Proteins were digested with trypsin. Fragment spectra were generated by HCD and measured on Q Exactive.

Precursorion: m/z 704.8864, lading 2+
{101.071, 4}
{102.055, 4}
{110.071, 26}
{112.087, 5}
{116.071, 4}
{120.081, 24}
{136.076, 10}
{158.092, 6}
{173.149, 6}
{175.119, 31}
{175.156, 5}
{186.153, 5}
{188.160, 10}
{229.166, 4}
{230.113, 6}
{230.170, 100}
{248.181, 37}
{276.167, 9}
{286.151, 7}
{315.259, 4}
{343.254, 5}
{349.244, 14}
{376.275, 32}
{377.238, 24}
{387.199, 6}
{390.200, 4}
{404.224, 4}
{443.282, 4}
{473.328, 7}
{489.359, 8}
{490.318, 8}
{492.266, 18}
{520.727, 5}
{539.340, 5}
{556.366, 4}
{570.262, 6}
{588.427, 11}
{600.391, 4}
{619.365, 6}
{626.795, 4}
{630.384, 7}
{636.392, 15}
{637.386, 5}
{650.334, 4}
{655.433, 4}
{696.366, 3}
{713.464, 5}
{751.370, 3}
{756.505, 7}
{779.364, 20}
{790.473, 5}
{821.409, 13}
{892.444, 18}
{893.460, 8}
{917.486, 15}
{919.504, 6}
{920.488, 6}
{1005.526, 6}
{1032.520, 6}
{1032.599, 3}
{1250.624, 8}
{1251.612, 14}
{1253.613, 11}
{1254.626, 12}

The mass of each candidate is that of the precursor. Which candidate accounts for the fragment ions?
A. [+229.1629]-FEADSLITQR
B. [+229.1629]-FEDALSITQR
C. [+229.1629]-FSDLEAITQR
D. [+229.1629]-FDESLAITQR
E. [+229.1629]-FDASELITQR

Answer: E
Matched fragment ions of the b and y series: 8 for A, 6 for B, 7 for C, 8 for D and 10 for E.

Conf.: confident, 99%
Peak labels: 175.12: y1+ | 404.22: y3+ | 630.38: y5+ | 917.49: y8+ | 1032.52: y9+ | 377.24: b1+ | 492.27: b2+ | 650.33: b4+ | 779.36: b5+ | 892.44: b6+ | 1005.53: b7+ | 158.09: y1-NH3+ | 286.15: y2-NH3+ | 387.20: y3-NH3+ | 349.24: a1+ | 696.37: parent-NH3++ | 101.07: immonium Q | 102.06: immonium E | 112.09: immonium R-NH3 | 120.08: immonium F | 230.17: intact tag